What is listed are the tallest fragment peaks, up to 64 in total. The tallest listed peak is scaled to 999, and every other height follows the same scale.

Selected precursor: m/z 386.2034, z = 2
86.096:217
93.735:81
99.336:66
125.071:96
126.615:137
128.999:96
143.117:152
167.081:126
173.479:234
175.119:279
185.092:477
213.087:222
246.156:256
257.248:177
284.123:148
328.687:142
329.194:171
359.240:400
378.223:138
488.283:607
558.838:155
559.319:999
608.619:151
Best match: DPAELAR [0.99]
Modified residues: none | Precursor mass error: -0.0 ppm | Bond coverage: 6 of 6 | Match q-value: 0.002 | Protein's organism: Mytilus edulis | Neutral mass: 770.392 Da | Order not fixed by the main ion series: none
Peak identities: 559.319: y5; 488.283: y4; 185.092: a2; 359.240: y3; 175.119: y1; 246.156: y2; 213.087: b2; 86.096: Imm-L/I; 284.123: b3; 328.687: y6++

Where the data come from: Source species: Mytilus edulis. The protein sample was treated with trypsin for digestion. Data acquired on Orbitrap Fusion.